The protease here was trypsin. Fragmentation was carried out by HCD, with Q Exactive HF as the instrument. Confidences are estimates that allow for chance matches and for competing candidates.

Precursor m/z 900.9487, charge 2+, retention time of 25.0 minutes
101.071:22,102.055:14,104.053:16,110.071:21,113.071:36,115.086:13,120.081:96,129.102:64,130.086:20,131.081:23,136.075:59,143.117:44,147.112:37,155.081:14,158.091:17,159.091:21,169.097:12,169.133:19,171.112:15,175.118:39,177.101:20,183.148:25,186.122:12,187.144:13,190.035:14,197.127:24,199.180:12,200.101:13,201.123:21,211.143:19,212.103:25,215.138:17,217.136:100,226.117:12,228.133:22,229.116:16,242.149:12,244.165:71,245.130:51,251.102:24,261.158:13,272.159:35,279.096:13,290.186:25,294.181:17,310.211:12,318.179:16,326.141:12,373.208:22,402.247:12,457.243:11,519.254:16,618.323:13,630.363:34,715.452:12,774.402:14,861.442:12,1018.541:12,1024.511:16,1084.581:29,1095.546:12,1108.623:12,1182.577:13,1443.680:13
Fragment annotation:
  147.11 y1
  519.25 y4
  618.32 y5
  774.40 y7
  861.44 y8
  1024.51 y9
  1095.55 y10
  1182.58 y11
  1443.68 y14
  245.13 b2
  129.10 y1-H2O
  130.09 y1-NH3
  201.12 y2-NH3
  217.14 a2
  228.13 internal IGG
  104.05 M immonium
  120.08 F immonium
  136.08 Y immonium
  159.09 W immonium
Shortlist: {"MIIGGFSAYSGVVDWAK": 0.99}
PTMs: none; Elemental formula: C84H125N19O23S; Calculated mass: 1799.8916 Da; Explained intensity: 40%; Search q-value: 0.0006; Observed mass: 1799.883 Da; Order taken from the database: M1-I2, G4-F6, G11-V12, D14-A16